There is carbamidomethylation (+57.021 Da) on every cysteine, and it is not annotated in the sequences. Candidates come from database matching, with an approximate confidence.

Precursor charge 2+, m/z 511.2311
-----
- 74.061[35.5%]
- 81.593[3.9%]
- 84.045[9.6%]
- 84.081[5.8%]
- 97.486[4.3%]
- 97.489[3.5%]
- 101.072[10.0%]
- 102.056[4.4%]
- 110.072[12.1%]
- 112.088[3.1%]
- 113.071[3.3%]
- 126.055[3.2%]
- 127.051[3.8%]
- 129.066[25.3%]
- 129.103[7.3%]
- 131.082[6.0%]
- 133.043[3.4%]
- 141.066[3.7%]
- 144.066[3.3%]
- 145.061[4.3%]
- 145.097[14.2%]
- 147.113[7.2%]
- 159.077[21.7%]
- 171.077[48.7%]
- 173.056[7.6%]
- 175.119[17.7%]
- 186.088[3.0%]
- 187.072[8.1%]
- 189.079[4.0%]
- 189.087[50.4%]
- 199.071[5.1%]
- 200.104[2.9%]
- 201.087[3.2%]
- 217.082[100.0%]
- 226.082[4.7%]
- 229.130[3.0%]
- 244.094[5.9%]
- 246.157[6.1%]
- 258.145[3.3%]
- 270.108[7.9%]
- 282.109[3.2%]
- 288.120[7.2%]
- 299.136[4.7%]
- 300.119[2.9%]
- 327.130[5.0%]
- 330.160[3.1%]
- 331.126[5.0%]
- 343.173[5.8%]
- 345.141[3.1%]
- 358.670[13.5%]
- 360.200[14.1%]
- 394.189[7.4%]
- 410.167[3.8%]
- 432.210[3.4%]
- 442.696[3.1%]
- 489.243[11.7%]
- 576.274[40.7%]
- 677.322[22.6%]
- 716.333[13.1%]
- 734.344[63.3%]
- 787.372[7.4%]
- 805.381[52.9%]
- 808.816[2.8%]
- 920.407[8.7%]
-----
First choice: SEAGTSENAR
Probability: 0.99
Other contenders: -
Elemental formula: C38H64N14O19
Calculated monoisotopic mass: 1020.4472 Da
Intensity explained: 76%
Bond coverage: 8 of 9
Observed mass: 1020.448 Da
Order not fixed by the main ion series: S1-E2
Assignments:
175.119 y1
246.157 y2
360.200 y3
489.243 y4
576.274 y5
677.322 y6
734.344 y7
805.381 y8
217.082 b2
288.120 b3
345.141 b4
229.130 y2-NH3
343.173 y3-NH3
330.160 y6-H2O²⁺
716.333 y7-H2O
358.670 y7-H2O²⁺
787.372 y8-H2O
394.189 y8-H2O²⁺
199.071 b2-H2O
270.108 b3-H2O
327.130 b4-H2O
189.087 a2
101.072 internal AG-CO
129.066 internal AG
131.082 internal GT-CO
141.066 internal GT-H2O
159.077 internal GT
186.088 internal NA
201.087 internal EA
226.082 internal EN-H2O
244.094 internal EN
331.126 internal SEN
74.061 T immonium
84.045 E-H2O immonium
102.056 E immonium
112.088 R-NH3 immonium

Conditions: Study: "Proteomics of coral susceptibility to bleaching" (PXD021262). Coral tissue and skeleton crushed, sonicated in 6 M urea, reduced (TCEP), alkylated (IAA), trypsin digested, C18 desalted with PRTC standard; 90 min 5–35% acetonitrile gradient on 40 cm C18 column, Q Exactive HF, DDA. Sample details: organism: Montipora capitata; material: coral tissue and skeletal matrix. The protein sample was treated with trypsin for digestion. Fragmentation used: HCD.